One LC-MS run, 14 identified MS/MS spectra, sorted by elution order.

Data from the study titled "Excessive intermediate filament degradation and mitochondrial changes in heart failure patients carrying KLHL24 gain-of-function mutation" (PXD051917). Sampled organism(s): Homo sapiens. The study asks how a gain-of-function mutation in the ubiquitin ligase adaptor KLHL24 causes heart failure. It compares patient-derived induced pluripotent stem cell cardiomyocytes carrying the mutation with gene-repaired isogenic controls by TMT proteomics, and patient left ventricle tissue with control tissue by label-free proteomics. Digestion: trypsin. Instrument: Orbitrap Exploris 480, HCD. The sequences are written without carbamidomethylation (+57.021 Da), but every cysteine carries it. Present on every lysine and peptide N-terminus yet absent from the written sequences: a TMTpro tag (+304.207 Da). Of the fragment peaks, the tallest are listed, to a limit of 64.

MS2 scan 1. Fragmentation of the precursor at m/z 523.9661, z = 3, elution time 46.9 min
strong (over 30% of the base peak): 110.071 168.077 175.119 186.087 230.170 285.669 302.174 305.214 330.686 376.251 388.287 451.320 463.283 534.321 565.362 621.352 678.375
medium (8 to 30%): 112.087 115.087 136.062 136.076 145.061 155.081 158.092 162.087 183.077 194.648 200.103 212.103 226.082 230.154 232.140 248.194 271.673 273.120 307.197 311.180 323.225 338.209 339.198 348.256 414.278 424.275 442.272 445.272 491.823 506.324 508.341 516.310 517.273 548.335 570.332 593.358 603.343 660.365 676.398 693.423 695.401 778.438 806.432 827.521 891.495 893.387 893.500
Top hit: ASASGQAQNK
ID confidence: 99%
Modifications: only the fixed ones
Precursor mass error: -0.2 ppm
Order taken from the database: none
Fragment ions:
mz,ion
273.120,internal SGQ
305.214,whole tag
348.256,a1+
376.251,b1+
445.272,b2-H2O+
451.320,y1+
463.283,b2+
506.324,a3+
516.310,b3-H2O+
534.321,b3+
548.335,y2-NH3+
565.362,y2+
593.358,a4+
603.343,b4-H2O+
621.352,b4+
660.365,b5-H2O+
676.398,y3-NH3+
678.375,b5+
693.423,y3+
778.438,a6+
806.432,b6+

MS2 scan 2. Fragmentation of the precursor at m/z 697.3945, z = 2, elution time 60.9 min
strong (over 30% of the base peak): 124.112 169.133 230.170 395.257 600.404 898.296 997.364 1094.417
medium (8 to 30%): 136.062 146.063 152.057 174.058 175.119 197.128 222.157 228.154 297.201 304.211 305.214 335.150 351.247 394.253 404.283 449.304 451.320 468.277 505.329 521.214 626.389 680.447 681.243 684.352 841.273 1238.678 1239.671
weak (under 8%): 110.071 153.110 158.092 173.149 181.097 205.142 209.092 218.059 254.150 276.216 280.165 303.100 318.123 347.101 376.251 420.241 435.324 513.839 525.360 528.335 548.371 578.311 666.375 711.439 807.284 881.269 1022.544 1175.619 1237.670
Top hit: YTDATSK
ID confidence: 85%
Other contenders: another sequence or form (prob. 15%)
Modifications: only the fixed ones
Precursor mass error: -0.1 ppm
Order taken from the database: T2-D3, A4-S6
Fragment ions:
mz,ion
305.214,whole tag
451.320,y1+
468.277,b1+
684.352,b3+

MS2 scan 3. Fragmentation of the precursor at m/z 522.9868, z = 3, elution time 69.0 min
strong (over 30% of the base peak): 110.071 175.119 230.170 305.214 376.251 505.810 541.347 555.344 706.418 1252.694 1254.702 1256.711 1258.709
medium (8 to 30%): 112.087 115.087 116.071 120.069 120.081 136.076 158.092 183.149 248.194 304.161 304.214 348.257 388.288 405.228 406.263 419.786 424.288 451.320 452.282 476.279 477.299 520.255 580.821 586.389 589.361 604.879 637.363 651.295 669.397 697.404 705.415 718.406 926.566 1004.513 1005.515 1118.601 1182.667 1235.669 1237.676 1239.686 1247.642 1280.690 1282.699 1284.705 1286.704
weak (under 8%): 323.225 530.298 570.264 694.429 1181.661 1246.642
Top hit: GNLELEKR
ID confidence: 90%
Modifications: only the fixed ones
Precursor mass error: -0.0 ppm
Order taken from the database: G1-N2, L5-E6
Fragment ions:
mz,ion
112.087,imm R-NH3
158.092,y1-NH3+
175.119,y1+
304.214,y2++
305.214,whole tag
476.279,b2+
589.361,b3+
718.406,b4+

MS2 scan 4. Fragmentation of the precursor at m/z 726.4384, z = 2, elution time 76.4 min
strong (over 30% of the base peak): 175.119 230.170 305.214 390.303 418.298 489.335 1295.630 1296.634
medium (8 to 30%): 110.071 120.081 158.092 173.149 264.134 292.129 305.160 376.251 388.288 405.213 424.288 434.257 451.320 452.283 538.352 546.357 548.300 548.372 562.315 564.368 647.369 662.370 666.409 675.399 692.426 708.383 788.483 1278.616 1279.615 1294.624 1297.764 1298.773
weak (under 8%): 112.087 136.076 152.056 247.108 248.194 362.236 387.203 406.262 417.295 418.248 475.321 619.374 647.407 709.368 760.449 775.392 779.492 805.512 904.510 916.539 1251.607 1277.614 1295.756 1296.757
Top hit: ENVLGSPK
ID confidence: 90%
Modifications: only the fixed ones
Precursor mass error: -1.3 ppm
Order taken from the database: G5-S6
Fragment ions:
mz,ion
305.214,whole tag
406.262,a1+
434.257,b1+
451.320,y1+
548.300,b2+
548.372,y2+
619.374,a3+
647.369,b3+
675.399,y4-NH3+
692.426,y4+
760.449,b4+
788.483,y5-NH3+
805.512,y5+
904.510,b6+

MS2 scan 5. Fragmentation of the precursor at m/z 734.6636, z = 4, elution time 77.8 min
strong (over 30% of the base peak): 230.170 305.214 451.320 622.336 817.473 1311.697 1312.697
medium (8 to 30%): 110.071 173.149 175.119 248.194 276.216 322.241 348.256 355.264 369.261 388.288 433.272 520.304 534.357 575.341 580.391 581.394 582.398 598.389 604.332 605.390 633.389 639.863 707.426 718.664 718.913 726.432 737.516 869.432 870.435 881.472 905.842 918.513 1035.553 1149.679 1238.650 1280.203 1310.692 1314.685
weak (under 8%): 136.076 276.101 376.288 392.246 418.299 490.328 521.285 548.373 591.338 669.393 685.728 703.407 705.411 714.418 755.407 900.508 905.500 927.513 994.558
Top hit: KPAEDEWGKTPDAM[+15.9949]K
ID confidence: 90%
Modifications: oxidation on M14
Precursor mass error: -0.5 ppm
Order taken from the database: P2-D5, W7-T10, P11-D12, A13-M14
Fragment ions:
mz,ion
305.214,whole tag
369.261,b1++
451.320,y1+
534.357,y2-CH4SO+
575.341,b5++
605.390,y3-CH4SO+
639.863,b6++
669.393,y3+
685.728,b10+++
718.664,precursor-CH4SO++++
718.913,precursor-CH4SO++++ isotope
737.516,b1+
817.473,y5-CH4SO+
881.472,y5+
1149.679,b5+

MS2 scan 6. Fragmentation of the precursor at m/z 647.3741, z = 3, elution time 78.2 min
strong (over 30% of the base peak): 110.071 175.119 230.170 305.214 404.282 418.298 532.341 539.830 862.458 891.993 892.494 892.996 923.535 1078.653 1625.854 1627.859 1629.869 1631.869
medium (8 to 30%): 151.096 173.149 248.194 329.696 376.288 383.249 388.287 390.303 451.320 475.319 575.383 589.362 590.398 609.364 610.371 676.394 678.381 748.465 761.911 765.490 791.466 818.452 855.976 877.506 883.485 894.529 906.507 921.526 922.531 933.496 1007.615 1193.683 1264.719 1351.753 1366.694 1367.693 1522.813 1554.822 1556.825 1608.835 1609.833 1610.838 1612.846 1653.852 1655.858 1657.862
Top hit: LGNSADALESAKR
ID confidence: 99%
Modifications: only the fixed ones
Precursor mass error: +1.1 ppm
Order taken from the database: S10-K12
Fragment ions:
mz,ion
175.119,y1+
305.214,whole tag
383.249,y4++
390.303,a1+
418.298,b1+
475.319,b2+
539.830,y7++
589.362,b3+
590.398,y2-NH3+
676.394,b4+
748.465,y4-NH3+
761.911,y12++
765.490,y4+
862.458,b6+
877.506,y5-NH3+
894.529,y5+
933.496,b7+
1007.615,y6+
1078.653,y7+
1193.683,y8+
1264.719,y9+
1351.753,y10+
1522.813,y12+

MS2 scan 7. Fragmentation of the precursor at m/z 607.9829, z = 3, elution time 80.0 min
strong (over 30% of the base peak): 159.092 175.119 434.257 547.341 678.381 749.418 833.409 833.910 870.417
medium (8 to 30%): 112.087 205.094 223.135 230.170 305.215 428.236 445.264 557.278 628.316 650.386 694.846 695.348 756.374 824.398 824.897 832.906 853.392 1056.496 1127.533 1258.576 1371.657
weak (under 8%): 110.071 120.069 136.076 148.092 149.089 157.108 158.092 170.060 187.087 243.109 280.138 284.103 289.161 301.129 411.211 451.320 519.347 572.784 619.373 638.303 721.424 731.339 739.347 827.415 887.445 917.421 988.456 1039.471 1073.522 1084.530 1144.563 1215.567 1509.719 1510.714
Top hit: ELMAWNQAENRR
ID confidence: 99%
Modifications: only the fixed ones
Precursor mass error: -0.4 ppm
Order taken from the database: N6-E9, N10-R11
Fragment ions:
mz,ion
112.087,imm R-NH3
157.108,y1-H2O+
158.092,y1-NH3+
159.092,imm W
175.119,y1+
223.135,y3++
243.109,internal NQ
301.129,internal WN
305.215,whole tag
428.236,y3-NH3+
434.257,b1+
445.264,y3+
519.347,a2+
547.341,b2+
557.278,y4-NH3+
572.784,y9++
628.316,y5-NH3+
638.303,y10++
650.386,a3+
678.381,b3+
694.846,y11++
695.348,y11++ isotope
721.424,a4+
749.418,b4+
756.374,y6-NH3+
870.417,y7-NH3+
887.445,y7+
1056.496,y8-NH3+
1073.522,y8+
1127.533,y9-NH3+
1144.563,y9+
1258.576,y10-NH3+
1371.657,y11-NH3+

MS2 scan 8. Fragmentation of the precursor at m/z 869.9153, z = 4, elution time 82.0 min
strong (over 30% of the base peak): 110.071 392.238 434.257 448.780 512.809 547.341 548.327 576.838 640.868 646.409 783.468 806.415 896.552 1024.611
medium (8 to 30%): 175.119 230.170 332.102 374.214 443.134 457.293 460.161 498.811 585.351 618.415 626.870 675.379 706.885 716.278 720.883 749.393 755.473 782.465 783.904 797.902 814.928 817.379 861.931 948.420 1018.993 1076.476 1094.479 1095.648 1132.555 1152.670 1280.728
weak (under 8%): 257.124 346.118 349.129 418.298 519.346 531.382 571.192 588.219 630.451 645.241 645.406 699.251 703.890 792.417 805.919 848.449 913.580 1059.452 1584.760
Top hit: LLVSMCQGNRDENQSINHQMAQEDAQR
ID confidence: 90%
Modifications: only the fixed ones
Precursor mass error: +0.2 ppm
Order taken from the database: S4-S15, I16-N17, A21-D24, A25-Q26
Fragment ions:
mz,ion
110.071,imm H
175.119,y1+
374.214,y3+
418.298,b1+
531.382,b2+
630.451,b3+
817.379,y7+
948.420,y8+
1018.993,b15++
1059.452,y9-NH3+
1076.476,y9+
1132.555,b17++

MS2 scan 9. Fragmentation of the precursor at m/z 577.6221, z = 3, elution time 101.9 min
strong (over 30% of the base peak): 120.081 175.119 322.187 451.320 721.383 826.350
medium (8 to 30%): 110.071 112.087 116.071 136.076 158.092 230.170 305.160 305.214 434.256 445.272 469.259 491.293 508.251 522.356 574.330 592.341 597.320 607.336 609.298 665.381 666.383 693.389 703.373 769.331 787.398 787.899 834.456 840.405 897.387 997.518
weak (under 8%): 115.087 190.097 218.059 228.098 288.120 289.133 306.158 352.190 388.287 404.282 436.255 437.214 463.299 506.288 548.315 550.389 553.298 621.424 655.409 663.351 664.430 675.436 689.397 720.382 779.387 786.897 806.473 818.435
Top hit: WTELAGCTADFR
ID confidence: 99%
Modifications: only the fixed ones
Precursor mass error: +1.5 ppm
Order taken from the database: none
Fragment ions:
mz,ion
112.087,imm R-NH3
120.081,imm F
158.092,y1-NH3+
175.119,y1+
218.059,internal GC
288.120,internal TAD
305.160,y2-NH3+
305.214,whole tag
322.187,y2+
437.214,y3+
463.299,a1+
491.293,b1+
508.251,y4+
574.330,b2-H2O+
592.341,b2+
609.298,y5+
693.389,a3+
703.373,b3-H2O+
721.383,b3+
769.331,y6+
826.350,y7+
897.387,y8+

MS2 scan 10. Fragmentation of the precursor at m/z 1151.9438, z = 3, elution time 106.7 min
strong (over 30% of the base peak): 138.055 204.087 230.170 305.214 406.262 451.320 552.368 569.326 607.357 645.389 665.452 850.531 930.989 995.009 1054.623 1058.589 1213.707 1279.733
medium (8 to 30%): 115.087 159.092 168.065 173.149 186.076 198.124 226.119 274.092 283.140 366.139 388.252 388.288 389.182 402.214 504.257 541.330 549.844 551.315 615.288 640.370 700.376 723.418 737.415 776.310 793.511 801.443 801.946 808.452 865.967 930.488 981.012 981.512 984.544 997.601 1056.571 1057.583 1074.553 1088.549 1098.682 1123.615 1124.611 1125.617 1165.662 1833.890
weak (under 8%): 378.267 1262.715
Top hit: TYPKDPYQEEEWPQGFGQLTK
ID confidence: 99%
Modifications: only the fixed ones
Precursor mass error: +0.6 ppm
Order taken from the database: P3-K4, P6-Y7, P13-Q14
Fragment ions:
mz,ion
159.092,imm W
198.124,internal PQ-CO
226.119,internal PQ
283.140,internal PQG
305.214,whole tag
378.267,a1+
388.252,y4-H2O++
389.182,internal PYQ
406.262,b1+
451.320,y1+
541.330,a2+
549.844,b4++
551.315,b2-H2O+
552.368,y2+
569.326,b2+
607.357,b5++
615.288,internal PQGFGQ
640.370,y9++
645.389,internal PKD
665.452,y3+
737.415,b7++
776.310,internal PYQEEE
793.511,y4+
801.443,b8++
801.946,b8++ isotope
808.452,internal YPKD
850.531,y5+
865.967,b9++
930.488,b10++
930.989,b10++ isotope
995.009,b11++
997.601,y6+
1054.623,y7+
1098.682,b4+
1165.662,y8-NH3+
1213.707,b5+
1262.715,y9-NH3+
1279.733,y9+

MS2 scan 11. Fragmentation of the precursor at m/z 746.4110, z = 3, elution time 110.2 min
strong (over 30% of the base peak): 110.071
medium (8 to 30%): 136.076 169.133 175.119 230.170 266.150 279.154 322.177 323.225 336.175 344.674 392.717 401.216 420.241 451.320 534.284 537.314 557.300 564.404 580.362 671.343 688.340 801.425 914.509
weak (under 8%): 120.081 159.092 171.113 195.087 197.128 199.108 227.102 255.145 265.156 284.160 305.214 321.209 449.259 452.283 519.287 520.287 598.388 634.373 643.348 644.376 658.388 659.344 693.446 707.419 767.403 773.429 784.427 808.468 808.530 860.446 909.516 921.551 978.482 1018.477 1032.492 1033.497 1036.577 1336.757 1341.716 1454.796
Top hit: DHMLIPVSMSELEK
ID confidence: 99%
Modifications: only the fixed ones
Precursor mass error: +0.9 ppm
Order taken from the database: P6-M9, S10-E11
Fragment ions:
mz,ion
110.071,imm H
169.133,internal PV-CO
197.128,internal PV
266.150,internal PVS-H2O
279.154,b2++
284.160,internal PVS
305.214,whole tag
344.674,b3++
401.216,b4++
420.241,b1+
451.320,y1+
557.300,b2+
580.362,y2+
688.340,b3+
693.446,y3+
773.429,a4+
801.425,b4+
909.516,y5+
914.509,b5+

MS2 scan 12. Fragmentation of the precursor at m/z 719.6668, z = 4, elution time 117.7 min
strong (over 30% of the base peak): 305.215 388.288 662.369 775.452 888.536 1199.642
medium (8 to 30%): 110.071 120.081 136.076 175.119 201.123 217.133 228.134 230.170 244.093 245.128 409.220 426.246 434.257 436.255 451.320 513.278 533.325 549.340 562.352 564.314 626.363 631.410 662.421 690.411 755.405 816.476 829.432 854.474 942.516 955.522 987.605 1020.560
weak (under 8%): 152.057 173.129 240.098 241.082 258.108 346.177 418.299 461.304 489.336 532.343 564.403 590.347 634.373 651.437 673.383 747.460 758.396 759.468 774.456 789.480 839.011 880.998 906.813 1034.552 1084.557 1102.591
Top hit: EVELIVQEKPFTVEISPGPR
ID confidence: 99%
Modifications: only the fixed ones
Precursor mass error: +1.0 ppm
Order taken from the database: P17-P19
Fragment ions:
mz,ion
120.081,imm F
173.129,internal TV-CO
175.119,y1+
201.123,internal TV
217.133,internal PF-CO
228.134,internal VQ
240.098,internal QE-H2O
245.128,internal PF
258.108,internal QE
305.215,whole tag
346.177,internal PFT
409.220,y4-NH3+
426.246,y4+
434.257,b1+
513.278,y5+
533.325,b2+
562.352,internal EK
626.363,y6+
634.373,a3+
662.369,b3+
690.411,internal QEK
747.460,a4+
755.405,y7+
775.452,b4+
789.480,internal VQEK
816.476,y12++
839.011,b9++
854.474,y8+
880.998,y13++
888.536,b5+
955.522,y9+
987.605,b6+
1102.591,y10+
1199.642,y11+

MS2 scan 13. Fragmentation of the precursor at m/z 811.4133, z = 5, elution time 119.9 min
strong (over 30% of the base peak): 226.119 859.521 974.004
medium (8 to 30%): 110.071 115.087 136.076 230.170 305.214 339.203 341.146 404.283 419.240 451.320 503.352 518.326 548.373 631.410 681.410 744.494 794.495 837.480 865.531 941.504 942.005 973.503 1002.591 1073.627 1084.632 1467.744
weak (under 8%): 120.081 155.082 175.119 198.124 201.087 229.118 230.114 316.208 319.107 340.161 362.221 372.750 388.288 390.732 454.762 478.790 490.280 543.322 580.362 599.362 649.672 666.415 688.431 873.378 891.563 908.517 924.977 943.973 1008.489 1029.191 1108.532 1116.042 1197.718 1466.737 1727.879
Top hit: VVYGGGAAEISCALAVSQEADKCPTLEQYAMR
ID confidence: 90%
Modifications: only the fixed ones
Precursor mass error: -0.0 ppm
Order taken from the database: A8-V16, S17-Q18, A20-M31
Fragment ions:
mz,ion
136.076,imm Y
175.119,y1+
305.214,whole tag
404.283,b1+
503.352,b2+
666.415,b3+
837.480,b6+
908.517,b7+
943.973,y13++
1008.489,y14++
1116.042,y16++

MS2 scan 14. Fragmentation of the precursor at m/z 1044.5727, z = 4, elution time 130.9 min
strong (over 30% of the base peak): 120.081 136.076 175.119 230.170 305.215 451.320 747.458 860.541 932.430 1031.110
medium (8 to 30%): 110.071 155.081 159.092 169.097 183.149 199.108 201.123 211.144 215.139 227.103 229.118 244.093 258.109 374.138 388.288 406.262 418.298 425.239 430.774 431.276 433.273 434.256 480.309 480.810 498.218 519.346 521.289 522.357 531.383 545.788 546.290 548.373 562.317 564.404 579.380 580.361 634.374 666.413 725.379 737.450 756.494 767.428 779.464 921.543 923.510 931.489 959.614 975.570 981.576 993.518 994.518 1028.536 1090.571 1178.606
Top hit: TVLEIDTPKVEQVPIVDIMFNDFGEASQK
ID confidence: 90%
Modifications: only the fixed ones
Precursor mass error: -1.8 ppm
Order taken from the database: V2-E4, T7-Q12, P14-F23, G24-E25
Fragment ions:
mz,ion
120.081,imm F
258.109,internal GEA
305.215,whole tag
406.262,b1+
425.239,y5-NH3++
451.320,y1+
579.380,y2+
666.413,y3+
737.450,y4+
747.458,b4+
860.541,b5+
923.510,y6+
975.570,b6+
981.576,b12++
1031.110,b13++